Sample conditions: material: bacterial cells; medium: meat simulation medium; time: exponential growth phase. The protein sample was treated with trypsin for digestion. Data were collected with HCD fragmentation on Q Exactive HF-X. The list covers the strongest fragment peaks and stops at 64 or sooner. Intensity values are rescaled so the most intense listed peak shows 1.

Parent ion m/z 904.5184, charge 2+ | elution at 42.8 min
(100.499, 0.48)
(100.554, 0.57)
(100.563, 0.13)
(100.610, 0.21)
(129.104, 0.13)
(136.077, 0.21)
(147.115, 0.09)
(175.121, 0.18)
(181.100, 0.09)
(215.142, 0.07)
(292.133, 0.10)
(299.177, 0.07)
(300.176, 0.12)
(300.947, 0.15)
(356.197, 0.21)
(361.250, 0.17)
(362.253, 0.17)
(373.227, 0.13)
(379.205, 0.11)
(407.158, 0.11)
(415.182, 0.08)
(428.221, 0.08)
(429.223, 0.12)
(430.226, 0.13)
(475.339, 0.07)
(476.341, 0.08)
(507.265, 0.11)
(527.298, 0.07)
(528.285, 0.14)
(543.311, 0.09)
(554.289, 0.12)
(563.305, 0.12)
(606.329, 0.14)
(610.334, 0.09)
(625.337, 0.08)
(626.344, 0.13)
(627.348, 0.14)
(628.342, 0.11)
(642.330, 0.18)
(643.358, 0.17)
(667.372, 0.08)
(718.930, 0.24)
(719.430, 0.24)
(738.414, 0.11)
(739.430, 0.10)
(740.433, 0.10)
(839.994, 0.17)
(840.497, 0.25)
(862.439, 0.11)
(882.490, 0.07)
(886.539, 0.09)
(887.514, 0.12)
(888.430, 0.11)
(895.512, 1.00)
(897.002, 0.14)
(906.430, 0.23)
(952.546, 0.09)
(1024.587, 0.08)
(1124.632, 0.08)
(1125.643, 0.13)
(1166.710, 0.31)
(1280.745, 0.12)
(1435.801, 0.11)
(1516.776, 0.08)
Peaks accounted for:
175.12 y1 +R
373.23 y3 +PT
643.36 y6 +AAQ
1166.71 y11
1280.75 y12 +N
718.93 y13(2+) +R
839.99 y15(2+) +LE
528.29 b4
642.33 b5 +N
1435.80 b13
356.20 y3-NH3
626.34 y6-NH3
739.43 y7-NH3
215.14 a2
895.51 precursor-H2O(2+)
719.43 y13(2+) 13C
840.50 y15(2+) 13C
Peptide: ELERNPSLLIAAQPTR (90%)
Elemental formula: C78H134N24O25; Calculated monoisotopic mass: 1806.9952 Da; Explained intensity: 38%; Bonds covered: 7 of 15; Observed mass: 1807.022 Da; Order taken from the database: L2-E3, P6-I10, A11-Q13, P14-T15